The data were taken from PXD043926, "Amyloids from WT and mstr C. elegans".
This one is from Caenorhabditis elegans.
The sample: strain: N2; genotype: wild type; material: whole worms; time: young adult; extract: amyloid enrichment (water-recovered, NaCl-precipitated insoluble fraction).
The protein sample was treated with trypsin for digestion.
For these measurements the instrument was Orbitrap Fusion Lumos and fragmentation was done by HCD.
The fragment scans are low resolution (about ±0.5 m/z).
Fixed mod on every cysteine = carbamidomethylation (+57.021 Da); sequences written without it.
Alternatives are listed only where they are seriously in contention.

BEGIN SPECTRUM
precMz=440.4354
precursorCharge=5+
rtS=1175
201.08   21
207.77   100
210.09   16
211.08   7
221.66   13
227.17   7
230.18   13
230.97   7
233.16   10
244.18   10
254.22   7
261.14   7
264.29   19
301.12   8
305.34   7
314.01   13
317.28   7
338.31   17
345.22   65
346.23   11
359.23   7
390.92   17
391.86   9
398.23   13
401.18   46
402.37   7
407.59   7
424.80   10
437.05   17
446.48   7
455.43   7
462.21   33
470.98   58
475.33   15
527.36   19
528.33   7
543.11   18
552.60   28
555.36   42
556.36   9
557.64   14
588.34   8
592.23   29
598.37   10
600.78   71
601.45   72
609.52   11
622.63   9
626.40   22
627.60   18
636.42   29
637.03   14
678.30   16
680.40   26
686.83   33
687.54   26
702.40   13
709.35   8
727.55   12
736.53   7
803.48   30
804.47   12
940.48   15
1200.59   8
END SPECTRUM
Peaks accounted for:
221.66  b4 2+
227.17  b2-NH3
244.18  b2
314.01  b6 2+
317.28  a3
338.31  y2
345.22  b3
401.18  y9 3+
424.80  y10 3+
437.05  precursor-H2O 5+
455.43  b9-H2O 2+
470.98  y7 2+
475.33  y3
527.36  a5
552.60  y8 2+
555.36  b5
556.36  b5 isotope
588.34  y4
598.37  a6
600.78  y9 2+
626.40  b6
636.42  y10 2+
686.83  y11 2+
702.40  y5
709.35  b7-H2O
727.55  b7 or y12-H2O 2+
736.53  y12 2+
803.48  y6
804.47  y6 isotope
940.48  y7
1200.59  y9
Possible identities:
1) SRTPLATVTAPYHTNIHYR [0.99]
PTMs: none; Chemical formula: C98H152N30O28; Precursor mass error: +0.6 ppm; Backbone bonds with an ion: 16 of 18; Organism: Caenorhabditis elegans; Measured neutral mass: 2197.141 Da